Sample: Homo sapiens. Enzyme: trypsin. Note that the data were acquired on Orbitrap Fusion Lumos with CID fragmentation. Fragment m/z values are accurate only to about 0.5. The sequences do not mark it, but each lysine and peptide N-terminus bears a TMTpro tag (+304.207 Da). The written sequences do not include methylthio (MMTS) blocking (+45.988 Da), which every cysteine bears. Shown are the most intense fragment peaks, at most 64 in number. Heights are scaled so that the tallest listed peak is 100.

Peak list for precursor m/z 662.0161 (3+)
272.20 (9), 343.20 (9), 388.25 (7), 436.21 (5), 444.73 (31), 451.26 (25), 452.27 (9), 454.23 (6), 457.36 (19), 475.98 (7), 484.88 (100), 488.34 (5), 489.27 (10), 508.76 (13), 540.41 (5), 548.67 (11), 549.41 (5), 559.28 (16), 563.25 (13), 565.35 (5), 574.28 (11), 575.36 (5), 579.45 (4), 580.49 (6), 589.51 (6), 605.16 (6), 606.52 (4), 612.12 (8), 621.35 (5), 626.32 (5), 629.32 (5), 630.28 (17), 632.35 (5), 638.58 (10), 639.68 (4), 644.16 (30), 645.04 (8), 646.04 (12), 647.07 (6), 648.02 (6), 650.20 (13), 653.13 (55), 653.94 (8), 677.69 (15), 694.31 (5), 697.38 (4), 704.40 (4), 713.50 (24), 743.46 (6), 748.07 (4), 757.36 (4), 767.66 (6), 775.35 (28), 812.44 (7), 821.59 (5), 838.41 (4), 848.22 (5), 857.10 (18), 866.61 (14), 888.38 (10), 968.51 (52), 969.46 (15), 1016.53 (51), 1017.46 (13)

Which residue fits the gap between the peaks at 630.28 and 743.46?
Difference 113.18, in line with leucine or isoleucine (L/I) (residue mass 113.08).

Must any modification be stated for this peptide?
No, none.

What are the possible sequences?
1) EEPDLQPQLASEAPR | 99%

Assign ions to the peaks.
484.88  y9^2
968.51  y9
1016.53  b6
444.73  b5^2
775.35  b4
713.50  b10^2
857.10  b13^2
630.28  y6
559.28  y5
969.46  y9 iso1
1017.46  b6 iso1
508.76  b6^2
563.25  b2
888.38  b5
272.20  y2
343.20  y3
812.44  b12-H2O^2
454.23  y4-H2O
743.46  y7
821.59  b12^2
436.21  y8^2
632.35  a3
621.35  b8^2
704.40  b10-H2O^2

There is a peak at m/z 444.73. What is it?
The signal at m/z 444.73 is annotated b5^2: the first 5 residues (EEPDL), charge 2+.

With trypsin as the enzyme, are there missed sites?
None were missed.

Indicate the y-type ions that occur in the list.
y2, y3, y5, y6, y7, y8 and y9.